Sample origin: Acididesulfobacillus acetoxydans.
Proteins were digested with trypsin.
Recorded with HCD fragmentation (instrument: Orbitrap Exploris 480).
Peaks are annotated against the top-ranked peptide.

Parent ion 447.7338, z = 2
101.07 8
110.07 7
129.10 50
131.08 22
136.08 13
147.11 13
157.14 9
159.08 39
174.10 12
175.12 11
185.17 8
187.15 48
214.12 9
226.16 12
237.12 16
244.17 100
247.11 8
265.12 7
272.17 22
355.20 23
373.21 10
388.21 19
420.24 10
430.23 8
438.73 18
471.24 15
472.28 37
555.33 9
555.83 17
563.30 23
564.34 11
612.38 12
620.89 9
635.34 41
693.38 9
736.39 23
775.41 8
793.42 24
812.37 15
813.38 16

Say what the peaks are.
y1-H2O	129.10
a2	131.08
immonium Y	136.08
y1	147.11
b2	159.08
y2-H2O	226.16
int TY-CO	237.12
y2	244.17
int TY-H2O	247.11
int TY	265.12
y3-H2O	355.20
y3	373.21
y7-H2O^2	388.21
precursor-H2O^2	438.73
y4	472.28
y5	635.34
y6	736.39
y7-H2O	775.41
y7	793.42

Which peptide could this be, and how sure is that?
TGTYVEPK (0.99)

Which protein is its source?
Integrase (DEACI_0319, A0A8S0WQ76), residues 64 to 71.

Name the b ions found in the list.
b2.

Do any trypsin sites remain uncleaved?
Missed cleavages: none.

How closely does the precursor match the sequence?
The theoretical value, m/z 447.7320, yields a relative error of +4.0 ppm.